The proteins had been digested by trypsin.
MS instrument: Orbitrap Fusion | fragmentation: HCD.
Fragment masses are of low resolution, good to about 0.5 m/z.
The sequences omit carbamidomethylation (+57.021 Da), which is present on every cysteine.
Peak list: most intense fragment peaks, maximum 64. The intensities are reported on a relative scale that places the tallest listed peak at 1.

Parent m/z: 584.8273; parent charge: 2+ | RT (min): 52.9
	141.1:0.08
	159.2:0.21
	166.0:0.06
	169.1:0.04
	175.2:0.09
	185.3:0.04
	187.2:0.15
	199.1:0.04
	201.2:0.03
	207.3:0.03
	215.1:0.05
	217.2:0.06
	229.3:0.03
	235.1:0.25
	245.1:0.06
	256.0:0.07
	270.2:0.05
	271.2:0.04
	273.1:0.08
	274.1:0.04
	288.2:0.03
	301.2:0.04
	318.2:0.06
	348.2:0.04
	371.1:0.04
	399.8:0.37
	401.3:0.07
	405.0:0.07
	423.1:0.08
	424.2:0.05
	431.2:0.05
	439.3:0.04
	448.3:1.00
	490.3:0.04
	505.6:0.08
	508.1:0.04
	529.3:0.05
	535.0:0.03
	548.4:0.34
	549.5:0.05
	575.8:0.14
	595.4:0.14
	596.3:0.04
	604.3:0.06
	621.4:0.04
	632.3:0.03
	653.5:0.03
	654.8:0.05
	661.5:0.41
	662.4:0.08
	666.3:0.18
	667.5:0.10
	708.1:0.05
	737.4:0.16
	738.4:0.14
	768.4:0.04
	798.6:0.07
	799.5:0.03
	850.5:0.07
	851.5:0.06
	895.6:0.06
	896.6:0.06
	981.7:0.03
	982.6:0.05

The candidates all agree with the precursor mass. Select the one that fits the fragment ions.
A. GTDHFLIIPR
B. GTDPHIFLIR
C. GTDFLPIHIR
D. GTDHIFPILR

B, which is GTDPHIFLIR.

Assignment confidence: almost certain, 99%
Fragment assignments:
448.3 → y7 2+
661.5 → y5
399.8 → y6 2+
548.4 → y4
159.2 → b2
575.8 → prec-H2O 2+
175.2 → y1
141.1 → b2-H2O
662.4 → y5 isotope
401.3 → y3
798.6 → y6
895.6 → y7
549.5 → y4 isotope
490.3 → b5-H2O
768.4 → b7
621.4 → b6
288.2 → y2
799.5 → y6 isotope